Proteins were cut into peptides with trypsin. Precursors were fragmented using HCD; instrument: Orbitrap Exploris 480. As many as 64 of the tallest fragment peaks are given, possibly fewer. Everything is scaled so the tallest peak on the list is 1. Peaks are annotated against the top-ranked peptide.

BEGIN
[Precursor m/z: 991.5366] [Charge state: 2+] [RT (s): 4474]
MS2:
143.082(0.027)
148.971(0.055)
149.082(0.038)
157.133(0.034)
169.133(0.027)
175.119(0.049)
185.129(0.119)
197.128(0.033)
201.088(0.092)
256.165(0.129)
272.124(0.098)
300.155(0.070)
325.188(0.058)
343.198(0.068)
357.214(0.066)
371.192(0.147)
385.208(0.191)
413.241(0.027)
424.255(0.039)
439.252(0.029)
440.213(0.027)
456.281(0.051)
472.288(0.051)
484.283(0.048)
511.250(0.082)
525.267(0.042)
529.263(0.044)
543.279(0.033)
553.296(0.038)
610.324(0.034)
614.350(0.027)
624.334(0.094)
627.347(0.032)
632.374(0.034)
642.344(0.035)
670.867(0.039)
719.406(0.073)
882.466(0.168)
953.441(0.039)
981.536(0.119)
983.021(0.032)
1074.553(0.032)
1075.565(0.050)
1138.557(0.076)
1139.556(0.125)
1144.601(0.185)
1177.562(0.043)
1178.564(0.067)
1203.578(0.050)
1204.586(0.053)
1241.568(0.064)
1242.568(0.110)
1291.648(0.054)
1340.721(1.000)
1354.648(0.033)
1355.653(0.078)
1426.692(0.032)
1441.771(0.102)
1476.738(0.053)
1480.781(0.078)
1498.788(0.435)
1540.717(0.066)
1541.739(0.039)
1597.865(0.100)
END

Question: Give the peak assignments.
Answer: 175.119 y1, 632.374 y6, 719.406 y7, 882.466 y8, 981.536 y9, 1144.601 y10, 1340.721 y12, 670.867 y12^2+, 1441.771 y13, 1498.788 y14, 1597.865 y15, 185.129 b2, 256.165 b3, 385.208 b4, 642.344 b7, 472.288 y4-18, 1480.781 y14-18, 624.334 b7-18, 157.133 a2, 357.214 a4, 614.350 a7, 983.021 precursor-17^2+, 143.082 internal-AA, 169.133 internal-PV-28, 197.128 internal-PV, 201.088 internal-AE, 272.124 internal-AAE, 300.155 internal-AEV, 371.192 internal-AAEV, 525.267 internal-VYVY

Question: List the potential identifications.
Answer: IAAEVGTPVYVYSAATLTR, probability 99%

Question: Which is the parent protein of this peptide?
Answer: Diaminopimelate decarboxylase (lysA, A1B3L8), residues 21 to 39.

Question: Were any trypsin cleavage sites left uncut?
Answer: No.

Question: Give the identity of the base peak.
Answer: The m/z 1340.721 peak is y12, meaning the last 12 residues (PVYVYSAATLTR), charge 1+.

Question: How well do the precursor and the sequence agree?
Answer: The mass error is +3.3 ppm, as the calculated m/z is 991.5333.